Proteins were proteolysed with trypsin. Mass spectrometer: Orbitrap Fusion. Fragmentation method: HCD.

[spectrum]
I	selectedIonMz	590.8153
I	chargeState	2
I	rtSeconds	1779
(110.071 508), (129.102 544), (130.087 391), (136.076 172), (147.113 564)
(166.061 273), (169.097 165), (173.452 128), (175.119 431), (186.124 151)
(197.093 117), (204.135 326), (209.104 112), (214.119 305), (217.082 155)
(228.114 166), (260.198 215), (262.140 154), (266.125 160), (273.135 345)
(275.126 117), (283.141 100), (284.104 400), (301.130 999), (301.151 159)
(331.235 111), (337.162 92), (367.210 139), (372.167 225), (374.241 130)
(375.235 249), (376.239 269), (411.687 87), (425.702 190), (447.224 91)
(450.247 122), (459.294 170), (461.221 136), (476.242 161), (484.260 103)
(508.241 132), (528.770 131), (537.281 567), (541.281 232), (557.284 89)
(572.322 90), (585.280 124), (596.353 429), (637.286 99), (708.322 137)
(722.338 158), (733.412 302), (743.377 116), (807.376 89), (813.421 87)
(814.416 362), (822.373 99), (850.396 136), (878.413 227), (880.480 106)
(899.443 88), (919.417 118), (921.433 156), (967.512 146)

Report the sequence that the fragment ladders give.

Precursor: m/z 590.8153; charge: 2+; neutral mass: 1179.616 Da.

y series, C-terminal residue first, counted from water plus a proton (19.018):
y1 147.113: +128.095 = K
y2 260.198: +113.085 = L/I
y3 331.235: +71.037 = A
y4 459.294: +128.059 = Q
y5 596.353: +137.059 = H
y6 733.412: +137.059 = H
y7 880.480: +147.068 = F
y8 967.512: +87.032 = S
Delta (MH+ - last y): 213.11 = a gap that fits G + R, or N + V (order open)

b-ion series, N-terminus onward, starting at 1.007 (a proton):
b2 214.119: +213.112 = a gap that fits G + R, or N + V (order open)
b3 301.151: +87.032 = S
b5 585.280: +284.129 = a gap that fits F + H (order open)
b6 722.338: +137.058 = H
b7 850.396: +128.058 = Q
b8 921.433: +71.037 = A
Delta mass, final b ion to full peptide (MH+ minus water): 241.18 = a gap that fits K + L/I (order open)

The steps fix {213.112}SFHHQALK, where a mass stands for residues that they leave open. Read L as L or I.

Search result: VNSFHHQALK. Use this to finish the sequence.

213.112 = VN (calculated 213.111)
The whole peptide comes to 1179.615 Da, against 1179.616 measured.

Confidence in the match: 99%
What each peak is: 147.11 = y1+ | 129.10 = y1-H2O+ | 110.07 = immonium H | 596.35 = y5+ | 130.09 = y1-NH3+ | 214.12 = b2+ | 733.41 = y6+ | 541.28 = y9++ | 372.17 = internal SFH | 260.20 = y2+ | 425.70 = b7++ | 459.29 = y4+ | 301.15 = b3+ | 722.34 = b6+ | 921.43 = b8+ | 186.12 = a2+ | 967.51 = y8+ | 367.21 = y6++ | 461.22 = b8++ | 850.40 = b7+ | 585.28 = b5+ | 450.25 = internal HQAL | 197.09 = b2-NH3+ | 331.24 = y3+ | 880.48 = y7+ | 484.26 = y8++ | 283.14 = b3-H2O+ | 337.16 = internal HQA | 557.28 = a5+